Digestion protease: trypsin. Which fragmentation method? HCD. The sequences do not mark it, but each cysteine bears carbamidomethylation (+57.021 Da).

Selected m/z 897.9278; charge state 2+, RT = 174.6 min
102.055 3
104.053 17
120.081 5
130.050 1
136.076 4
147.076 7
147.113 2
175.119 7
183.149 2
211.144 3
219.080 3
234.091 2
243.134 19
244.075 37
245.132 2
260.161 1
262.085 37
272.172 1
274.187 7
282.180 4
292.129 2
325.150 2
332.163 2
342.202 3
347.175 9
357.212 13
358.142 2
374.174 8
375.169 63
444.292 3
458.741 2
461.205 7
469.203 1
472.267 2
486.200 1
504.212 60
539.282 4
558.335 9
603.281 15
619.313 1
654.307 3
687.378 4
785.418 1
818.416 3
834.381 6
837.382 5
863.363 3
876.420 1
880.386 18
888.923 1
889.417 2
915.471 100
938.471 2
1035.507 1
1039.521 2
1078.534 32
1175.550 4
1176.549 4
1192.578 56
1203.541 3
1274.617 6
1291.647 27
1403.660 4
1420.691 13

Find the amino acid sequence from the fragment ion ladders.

With a charge of 2+, the precursor at m/z 897.9278 amounts to 1793.841 Da as a neutral molecule.

Here is the y series, read from the C-terminus and starting from water plus a proton (19.018):
y1 175.119: +156.101 = R
y2 274.187: +99.068 = V
y4 444.292: +170.105 = a gap, perhaps A + V, or G + L/I
y5 558.335: +114.043 = N
y6 687.378: +129.043 = E
y7 818.416: +131.038 = M
y8 915.471: +97.055 = P
y9 1078.534: +163.063 = Y
y10 1192.578: +114.044 = N
y11 1291.647: +99.069 = V
y12 1420.691: +129.044 = E
Final y -> MH+: 374.16 = a gap, left open

b ions read from the N-terminal end; the starting point is a proton (1.007):
b2 262.085: +261.078 = a gap, perhaps C(+57.02) + T, or M(+15.99) + N
b3 375.169: +113.084 = L/I
b4 504.212: +129.043 = E
b5 603.281: +99.069 = V
b7 880.386: +277.105 = a gap, perhaps N + Y

Combined: [261.078 Da]LEVNYPMEN[170.105 Da]VR. These steps give only the mass of each gap. Read L as L or I.

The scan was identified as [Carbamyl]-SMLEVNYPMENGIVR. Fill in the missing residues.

- [Carbamyl]-SM: calculated 261.078, observed 261.078
- GI: calculated 170.106, observed 170.105
The whole peptide comes to 1793.844 Da, against 1793.841 measured.

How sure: 99%
Assigned peaks: [(915.471, "y8+"), (375.169, "b3+"), (504.212, "b4+"), (1192.578, "y10+"), (262.085, "b2+"), (244.075, "b2-H2O+"), (1078.534, "y9+"), (1291.647, "y11+"), (243.134, "int(LE)"), (880.386, "b7+"), (104.053, "immonium M"), (603.281, "b5+"), (1420.691, "y12+"), (347.175, "a3+"), (558.335, "y5+"), (374.174, "int(MLE)"), (175.119, "y1+"), (274.187, "y2+"), (1274.617, "y11-NH3+"), (687.378, "y6+"), (1176.549, "y10-NH3+ iso1"), (1403.660, "y12-NH3+"), (1175.550, "y10-NH3+"), (136.076, "immonium Y"), (444.292, "y4+"), (818.416, "y7+"), (342.202, "int(LEV)"), (863.363, "b7-NH3+"), (102.055, "immonium E"), (245.132, "int(ML)"), (358.142, "int(PME)"), (889.417, "p-NH3++"), (234.091, "a2+"), (888.923, "p-H2O++"), (486.200, "b4-H2O+")]